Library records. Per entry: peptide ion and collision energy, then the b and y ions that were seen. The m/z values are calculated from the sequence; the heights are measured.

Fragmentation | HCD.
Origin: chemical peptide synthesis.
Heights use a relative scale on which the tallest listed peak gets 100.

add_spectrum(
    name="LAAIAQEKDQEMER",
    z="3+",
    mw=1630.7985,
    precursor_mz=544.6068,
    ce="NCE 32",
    msms={175.119: (27, "y1"), 185.128: (72, "b2"), 256.166: (33, "b3"), 304.162: (3, "y2"), 369.250: (4, "b4"), 435.202: (7, "y3"), 468.216: (5, "y7^2"), 532.737: (5, "y8^2"), 564.245: (7, "y4"), 596.767: (6, "y9^2"), 632.285: (75, "y10^2"), 688.827: (23, "y11^2"), 692.303: (36, "y5"), 724.346: (100, "y12^2"), 759.865: (36, "y13^2"), 807.330: (18, "y6"), 935.425: (21, "y7"), 1064.468: (19, "y8"), 1192.526: (8, "y9"), 1263.563: (8, "y10")}
)

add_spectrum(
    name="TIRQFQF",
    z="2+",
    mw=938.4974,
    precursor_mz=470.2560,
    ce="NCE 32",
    msms={166.086: (100, "y1"), 215.139: (15, "b2"), 323.687: (9, "b5^2"), 371.240: (26, "b3"), 499.299: (45, "b4"), 646.367: (67, "b5"), 725.373: (38, "y5"), 774.426: (45, "b6")}
)

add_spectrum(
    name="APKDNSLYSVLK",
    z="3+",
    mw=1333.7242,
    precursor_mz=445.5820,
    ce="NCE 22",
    msms={147.113: (4, "y1"), 169.097: (1, "b2"), 260.197: (6, "y2"), 305.184: (13, "y5^2"), 307.151: (8, "b6^2"), 359.265: (4, "y3"), 361.726: (3, "y6^2"), 363.693: (5, "b7^2"), 445.224: (2, "b8^2"), 446.297: (28, "y4"), 526.262: (4, "b5"), 583.824: (6, "y10^2"), 609.361: (100, "y5"), 613.294: (38, "b6"), 632.351: (29, "y11^2"), 722.445: (9, "y6"), 726.378: (11, "b7")}
)

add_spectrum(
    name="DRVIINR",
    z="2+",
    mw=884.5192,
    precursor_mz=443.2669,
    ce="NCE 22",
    msms={175.119: (6, "y1"), 272.135: (5, "b2"), 385.753: (100, "y6^2"), 402.246: (2, "y3"), 484.288: (2, "b4"), 515.330: (4, "y4"), 597.372: (4, "b5"), 614.398: (7, "y5"), 711.415: (6, "b6")}
)

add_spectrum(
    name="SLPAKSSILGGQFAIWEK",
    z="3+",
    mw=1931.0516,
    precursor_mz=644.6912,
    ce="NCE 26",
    msms={147.113: (5, "y1"), 201.123: (24, "b2"), 276.155: (4, "y2"), 298.176: (3, "b3"), 397.216: (2, "y6^2"), 461.245: (2, "y7^2"), 462.235: (18, "y3"), 518.267: (3, "y9^2"), 574.809: (7, "y10^2"), 575.319: (15, "y4"), 584.340: (10, "b6"), 643.859: (3, "b13^2"), 646.356: (20, "y5"), 718.383: (2, "y13^2"), 782.430: (4, "y14^2"), 784.456: (9, "b8"), 793.424: (29, "y6"), 817.949: (9, "y15^2"), 866.475: (100, "y16^2"), 897.540: (4, "b9"), 921.483: (6, "y7"), 978.504: (8, "y8"), 1035.526: (29, "y9"), 1148.610: (5, "y10")}
)

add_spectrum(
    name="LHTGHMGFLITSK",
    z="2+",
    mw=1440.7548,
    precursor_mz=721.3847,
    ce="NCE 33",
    msms={147.113: (24, "y1"), 234.145: (32, "y2"), 251.150: (100, "b2"), 335.193: (43, "y3"), 352.198: (15, "b3"), 367.674: (2, "b7^2"), 409.219: (3, "b4"), 441.208: (16, "b8^2"), 448.277: (12, "y4"), 497.750: (17, "b9^2"), 517.279: (5, "y9^2"), 545.789: (2, "y10^2"), 546.278: (8, "b5"), 554.292: (4, "b10^2"), 561.361: (7, "y5"), 596.313: (12, "y11^2"), 604.816: (2, "b11^2"), 664.843: (23, "y12^2"), 677.319: (9, "b6"), 708.429: (3, "y6"), 734.340: (3, "b7"), 765.451: (16, "y7"), 881.409: (15, "b8"), 896.491: (12, "y8"), 994.493: (24, "b9"), 1033.550: (8, "y9"), 1090.571: (19, "y10"), 1107.577: (12, "b10"), 1191.619: (37, "y11"), 1208.625: (3, "b11"), 1295.656: (1, "b12")}
)

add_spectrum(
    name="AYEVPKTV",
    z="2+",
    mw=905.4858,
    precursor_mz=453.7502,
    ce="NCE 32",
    msms={118.086: (5, "y1"), 219.134: (6, "y2"), 222.644: (3, "y4^2"), 235.108: (44, "b2"), 347.229: (9, "y3"), 364.150: (17, "b3"), 444.282: (100, "y4"), 543.350: (22, "y5"), 672.393: (17, "y6"), 789.414: (2, "b7"), 835.456: (1, "y7")}
)

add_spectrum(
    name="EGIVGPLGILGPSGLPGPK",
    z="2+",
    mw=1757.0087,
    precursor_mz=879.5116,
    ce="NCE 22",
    msms={300.155: (19, "b3"), 398.240: (44, "y4"), 399.224: (19, "b4"), 456.245: (12, "b5"), 651.893: (38, "y14^2"), 666.382: (19, "b7"), 680.403: (88, "y15^2"), 723.404: (12, "b8"), 729.938: (69, "y16^2"), 752.430: (38, "y8"), 809.452: (100, "y9"), 836.488: (38, "b9"), 922.536: (69, "y10"), 949.572: (44, "b10"), 1006.593: (19, "b11"), 1035.620: (12, "y11"), 1092.641: (38, "y12"), 1302.778: (38, "y14"), 1359.799: (50, "y15"), 1360.783: (31, "b15")}
)

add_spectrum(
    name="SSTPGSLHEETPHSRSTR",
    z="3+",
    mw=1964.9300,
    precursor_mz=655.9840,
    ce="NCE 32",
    msms={175.071: (5, "b2"), 175.119: (2, "y1"), 420.725: (1, "y7^2"), 471.249: (6, "y8^2"), 535.771: (4, "y9^2"), 600.292: (8, "y10^2"), 668.821: (21, "y11^2"), 725.363: (6, "y12^2"), 768.879: (10, "y13^2"), 797.390: (19, "y14^2"), 845.916: (100, "y15^2"), 896.440: (8, "y16^2")}
)

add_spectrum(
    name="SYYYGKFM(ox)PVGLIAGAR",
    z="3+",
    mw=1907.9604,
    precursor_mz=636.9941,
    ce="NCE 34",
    msms={175.119: (13, "y1"), 251.103: (46, "b2"), 303.178: (11, "y3"), 374.215: (25, "y4"), 414.166: (13, "b3"), 427.266: (5, "y9^2"), 487.299: (26, "y5"), 500.784: (2, "y10^2"), 574.318: (1, "y11^2"), 600.383: (10, "y6"), 638.366: (10, "y12^2"), 657.404: (100, "y7"), 666.876: (24, "y13^2"), 748.408: (18, "y14^2"), 756.473: (10, "y8"), 829.940: (16, "y15^2"), 853.525: (99, "y9"), 909.414: (4, "b7"), 1000.561: (12, "y10"), 1056.450: (5, "b8"), 1147.629: (11, "y11"), 1332.746: (2, "y13")}
)